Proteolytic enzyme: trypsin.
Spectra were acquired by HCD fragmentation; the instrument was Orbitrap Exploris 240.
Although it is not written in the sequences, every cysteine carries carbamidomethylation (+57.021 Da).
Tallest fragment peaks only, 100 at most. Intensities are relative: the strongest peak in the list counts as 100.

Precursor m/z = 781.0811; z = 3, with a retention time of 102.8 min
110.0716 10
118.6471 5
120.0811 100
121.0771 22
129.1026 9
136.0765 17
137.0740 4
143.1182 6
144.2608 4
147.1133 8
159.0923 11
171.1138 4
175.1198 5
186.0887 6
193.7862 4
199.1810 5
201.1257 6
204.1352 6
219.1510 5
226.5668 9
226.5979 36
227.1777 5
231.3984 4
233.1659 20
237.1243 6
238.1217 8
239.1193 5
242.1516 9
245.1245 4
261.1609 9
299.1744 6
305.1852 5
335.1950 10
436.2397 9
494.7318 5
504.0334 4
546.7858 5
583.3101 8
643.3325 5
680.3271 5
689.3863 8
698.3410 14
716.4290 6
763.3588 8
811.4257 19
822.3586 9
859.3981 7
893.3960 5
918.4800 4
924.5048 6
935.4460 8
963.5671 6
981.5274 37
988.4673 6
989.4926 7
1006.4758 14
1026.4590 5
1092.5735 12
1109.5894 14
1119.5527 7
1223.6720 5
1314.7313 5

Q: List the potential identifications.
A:
* LFSETDEIALLQGIIDFTSTK (confident)

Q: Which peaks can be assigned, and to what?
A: imm. F at 120.0811 | y1-H2O at 129.1026 | GI-CO internal at 143.1182 | y1 at 147.1133 | y3-H2O++ at 159.0923 | GI internal at 171.1138 | QG internal at 186.0887 | LL-CO internal at 199.1810 | LL internal at 227.1777 | a2 at 233.1659 | LQ internal at 242.1516 | b2 at 261.1609 | LQG internal at 299.1744 | y3 at 335.1950 | y4 at 436.2397 | y10-NH3++ at 546.7858 | y5 at 583.3101 | y6-H2O at 680.3271 | y6 at 698.3410 | y7 at 811.4257 | b7 at 822.3586 | y8 at 924.5048 | b8 at 935.4460 | y9 at 981.5274 | b9-H2O at 988.4673 | b9 at 1006.4758 | y10-NH3 at 1092.5735 | y10 at 1109.5894 | b10 at 1119.5527